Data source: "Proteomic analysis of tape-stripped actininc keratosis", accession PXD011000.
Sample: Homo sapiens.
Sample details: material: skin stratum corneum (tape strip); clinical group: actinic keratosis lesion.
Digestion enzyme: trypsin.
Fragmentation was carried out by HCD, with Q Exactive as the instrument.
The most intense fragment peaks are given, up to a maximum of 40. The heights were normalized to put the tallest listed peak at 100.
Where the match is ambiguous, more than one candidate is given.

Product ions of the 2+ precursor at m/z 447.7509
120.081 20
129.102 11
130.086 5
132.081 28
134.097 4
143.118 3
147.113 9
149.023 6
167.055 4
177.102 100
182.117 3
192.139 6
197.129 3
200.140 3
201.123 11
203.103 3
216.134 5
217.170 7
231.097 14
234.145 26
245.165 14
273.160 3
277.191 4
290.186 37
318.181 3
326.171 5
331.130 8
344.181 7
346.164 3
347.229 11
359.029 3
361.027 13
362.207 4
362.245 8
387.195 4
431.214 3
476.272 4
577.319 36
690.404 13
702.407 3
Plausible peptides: {"(+57.02)-FLTEISK": "high"}
Calculated monoisotopic mass: 893.4858 Da | Error: +1.6 ppm | Order not shown by the fragments: none
Labelled peaks: 147.113 = y1 | 234.145 = y2 | 347.229 = y3 | 476.272 = y4 | 577.319 = y5 | 690.404 = y6 | 318.181 = b2 | 129.102 = y1-H2O | 130.086 = y1-NH3 | 216.134 = y2-H2O | 177.102 = a1 | 290.186 = a2 | 201.123 = internal IS | 203.103 = internal TE-CO | 231.097 = internal TE | 326.171 = internal LTE-H2O | 344.181 = internal LTE | 431.214 = internal TEIS | 120.081 = imm(F)